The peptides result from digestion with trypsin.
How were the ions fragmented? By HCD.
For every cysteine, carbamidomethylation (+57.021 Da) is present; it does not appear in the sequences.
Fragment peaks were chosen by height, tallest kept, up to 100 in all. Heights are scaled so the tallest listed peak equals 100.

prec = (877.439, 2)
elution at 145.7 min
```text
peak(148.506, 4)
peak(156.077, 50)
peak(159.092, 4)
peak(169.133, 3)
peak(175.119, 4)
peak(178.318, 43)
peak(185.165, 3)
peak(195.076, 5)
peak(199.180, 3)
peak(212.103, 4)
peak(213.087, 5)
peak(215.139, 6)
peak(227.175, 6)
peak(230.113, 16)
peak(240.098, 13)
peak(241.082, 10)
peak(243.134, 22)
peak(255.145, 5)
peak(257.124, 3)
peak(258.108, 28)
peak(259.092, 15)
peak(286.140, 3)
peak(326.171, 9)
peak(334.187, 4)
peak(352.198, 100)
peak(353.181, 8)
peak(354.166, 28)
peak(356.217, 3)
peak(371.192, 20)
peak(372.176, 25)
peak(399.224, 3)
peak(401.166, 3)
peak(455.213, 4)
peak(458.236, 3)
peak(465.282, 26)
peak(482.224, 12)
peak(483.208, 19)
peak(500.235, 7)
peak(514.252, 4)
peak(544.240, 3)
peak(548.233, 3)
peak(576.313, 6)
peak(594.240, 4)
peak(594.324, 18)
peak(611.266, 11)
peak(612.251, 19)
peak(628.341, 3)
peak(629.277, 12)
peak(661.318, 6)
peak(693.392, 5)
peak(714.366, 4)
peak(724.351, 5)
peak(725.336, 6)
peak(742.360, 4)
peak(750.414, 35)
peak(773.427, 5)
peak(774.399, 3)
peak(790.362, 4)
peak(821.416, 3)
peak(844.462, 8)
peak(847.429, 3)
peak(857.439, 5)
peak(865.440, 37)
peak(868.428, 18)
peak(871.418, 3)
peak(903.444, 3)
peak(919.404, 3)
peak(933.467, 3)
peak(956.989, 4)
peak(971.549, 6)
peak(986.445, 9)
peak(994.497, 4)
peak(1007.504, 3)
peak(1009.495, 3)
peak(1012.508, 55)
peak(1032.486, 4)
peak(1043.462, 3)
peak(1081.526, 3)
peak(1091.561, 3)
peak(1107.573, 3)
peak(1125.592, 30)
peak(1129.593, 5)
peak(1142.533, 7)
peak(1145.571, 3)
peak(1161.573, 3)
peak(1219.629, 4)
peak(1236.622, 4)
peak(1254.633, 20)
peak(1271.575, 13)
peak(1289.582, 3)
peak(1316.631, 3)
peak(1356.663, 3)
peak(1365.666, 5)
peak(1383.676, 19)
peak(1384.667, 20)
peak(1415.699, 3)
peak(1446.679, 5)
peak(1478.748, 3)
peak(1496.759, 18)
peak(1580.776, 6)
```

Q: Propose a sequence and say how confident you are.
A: QELEELFDGVELPVH (confidence 99%)

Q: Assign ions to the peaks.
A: 156.077 [y1]; 215.139 [int(EL-CO)]; 230.113 [a2]; 240.098 [b2-H2O]; 241.082 [b2-NH3]; 243.134 [int(EL)]; 255.145 [y2]; 258.108 [b2]; 259.092 [int(EE)]; 286.140 [int(GVE)]; 334.187 [y3-H2O]; 352.198 [y3]; 353.181 [b3-H2O]; 354.166 [b3-NH3]; 371.192 [b3]; 372.176 [int(ELE)]; 399.224 [int(GVEL)]; 401.166 [int(DGVE)]; 465.282 [y4]; 482.224 [b4-H2O]; 483.208 [b4-NH3]; 500.235 [b4]; 576.313 [y5-H2O]; 594.324 [y5]; 611.266 [b5-H2O]; 612.251 [b5-NH3]; 629.277 [b5]; 693.392 [y6]; 714.366 [a6]; 724.351 [b6-H2O]; 725.336 [b6-NH3]; 742.360 [b6]; 750.414 [y7]; 847.429 [y8-H2O]; 865.440 [y8]; 868.428 [prec-H2O²⁺]; 871.418 [b7-H2O]; 986.445 [b8-H2O]; 994.497 [y9-H2O]; 1012.508 [y9]; 1043.462 [b9-H2O]; 1107.573 [y10-H2O]; 1125.592 [y10]; 1142.533 [b10-H2O]; 1236.622 [y11-H2O]; 1254.633 [y11]; 1271.575 [b11-H2O]; 1289.582 [b11]; 1365.666 [y12-H2O]; 1383.676 [y12]; 1384.667 [b12-H2O]; 1478.748 [y13-H2O]; 1496.759 [y13]; 1580.776 [b14-H2O]